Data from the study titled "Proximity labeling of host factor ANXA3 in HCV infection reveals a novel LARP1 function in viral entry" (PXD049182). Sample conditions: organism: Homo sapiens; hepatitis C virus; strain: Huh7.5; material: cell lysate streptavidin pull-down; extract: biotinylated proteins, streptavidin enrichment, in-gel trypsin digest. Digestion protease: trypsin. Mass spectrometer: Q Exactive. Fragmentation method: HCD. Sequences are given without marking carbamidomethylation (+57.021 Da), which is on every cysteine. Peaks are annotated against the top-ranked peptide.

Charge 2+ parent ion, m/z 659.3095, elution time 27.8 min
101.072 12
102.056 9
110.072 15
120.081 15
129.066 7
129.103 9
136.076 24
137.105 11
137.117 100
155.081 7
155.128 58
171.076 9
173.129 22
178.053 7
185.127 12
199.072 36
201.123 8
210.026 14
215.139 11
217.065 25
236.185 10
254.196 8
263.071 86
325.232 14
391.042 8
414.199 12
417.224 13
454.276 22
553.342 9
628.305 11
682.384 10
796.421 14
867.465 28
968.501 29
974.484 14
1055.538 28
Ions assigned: {"155.128": "y1", "254.196": "y2", "325.232": "y3", "454.276": "y4", "553.342": "y5", "682.384": "y6", "796.421": "y7", "867.465": "y8", "968.501": "y9", "1055.538": "y10", "263.071": "b2", "137.117": "y1-H2O", "236.185": "y2-H2O", "199.072": "b2-CH4SO", "414.199": "int ANEV", "102.056": "Imm-E"}
Peptide matches:
  M(+15.99)DSTANEVEAVK(+8.01), firm, 99%
Modifications: oxidation on M1 and a heavy SILAC label on K12; Precursor mass error: +2.7 ppm; Cleavages seen: 10 of 11; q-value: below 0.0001; Order not shown by the fragments: M1-D2